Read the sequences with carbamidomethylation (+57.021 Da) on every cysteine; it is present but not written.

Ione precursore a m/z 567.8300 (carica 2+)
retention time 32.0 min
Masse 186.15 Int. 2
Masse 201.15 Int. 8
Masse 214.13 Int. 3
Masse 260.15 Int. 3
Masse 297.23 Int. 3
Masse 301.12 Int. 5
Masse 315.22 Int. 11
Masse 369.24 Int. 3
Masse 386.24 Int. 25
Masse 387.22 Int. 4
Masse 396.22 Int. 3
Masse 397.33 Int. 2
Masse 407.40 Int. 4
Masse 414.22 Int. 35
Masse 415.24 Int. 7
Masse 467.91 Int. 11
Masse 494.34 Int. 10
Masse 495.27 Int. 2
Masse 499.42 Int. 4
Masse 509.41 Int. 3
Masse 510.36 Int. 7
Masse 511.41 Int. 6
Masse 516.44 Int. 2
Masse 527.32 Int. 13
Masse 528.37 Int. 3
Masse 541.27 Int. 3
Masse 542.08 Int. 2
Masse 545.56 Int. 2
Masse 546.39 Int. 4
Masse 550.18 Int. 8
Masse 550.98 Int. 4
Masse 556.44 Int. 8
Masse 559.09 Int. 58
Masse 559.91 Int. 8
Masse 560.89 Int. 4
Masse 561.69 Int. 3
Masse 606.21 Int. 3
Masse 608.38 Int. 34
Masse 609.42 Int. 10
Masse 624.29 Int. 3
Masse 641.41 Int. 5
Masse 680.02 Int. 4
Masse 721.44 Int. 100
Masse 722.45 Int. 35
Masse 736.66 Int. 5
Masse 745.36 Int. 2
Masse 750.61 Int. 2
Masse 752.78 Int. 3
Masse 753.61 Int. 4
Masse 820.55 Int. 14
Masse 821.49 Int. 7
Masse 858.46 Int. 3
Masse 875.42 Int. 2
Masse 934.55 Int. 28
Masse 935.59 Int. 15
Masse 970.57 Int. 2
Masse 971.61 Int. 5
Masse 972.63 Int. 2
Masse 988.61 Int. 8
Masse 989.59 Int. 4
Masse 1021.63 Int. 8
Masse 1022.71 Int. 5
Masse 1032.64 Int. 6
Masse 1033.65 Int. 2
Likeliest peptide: LSNVLNSFLK 99%
Modified residues: none; Theoretical neutral mass: 1133.6445 Da; Error: +0.9 ppm; Intensity explained: 82%; Bond coverage: 9 of 9; Protein match: Heat-inducible transcription repressor HrcA (hrcA, A0AAC9QTU8); Organism: Eubacterium limosum; Observed mass: 1133.645 Da
Explained peaks:
201.15: b_2
260.15: y_2
297.23: b_3-18
315.22: b_3
386.24: a_4
396.22: b_4-18
407.40: y_3
414.22: b_4
415.24: b_4 isotope
467.91: y_8^2
494.34: y_4
495.27: y_4 isotope
509.41: b_5-18
510.36: b_5-17
527.32: b_5
528.37: b_5 isotope
559.09: precursor-18^2
608.38: y_5
609.42: y_5 isotope
624.29: b_6-17
641.41: b_6
721.44: y_6
722.45: y_6 isotope
820.55: y_7
821.49: y_7 isotope
858.46: b_8-17
875.42: b_8
934.55: y_8
935.59: y_8 isotope
970.57: b_9-18
971.61: b_9-17
972.63: b_9-17 isotope
988.61: b_9
989.59: b_9 isotope
1021.63: y_9
1022.71: y_9 isotope

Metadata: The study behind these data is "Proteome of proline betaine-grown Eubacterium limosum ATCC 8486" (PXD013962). The biological material was derived from Eubacterium limosum. Anaerobic cultures harvested at OD600 0.45; cryogrinding, RIPA and urea/thiourea lysis, TCA precipitation, trypsin digestion; 2D LC (high-pH C18, 8 fractions, then low-pH C18) on Orbitrap Fusion with CID/ETD ion-trap MS2. Recorded for this sample: strain: ATCC 8486; material: cells; medium: defined medium with 50 mM proline betaine; treatment: growth substrate proline betaine. Proteins were digested with trypsin. Source instrument: Orbitrap Fusion. Fragments were measured at unit resolution, so match them within 0.5 m/z.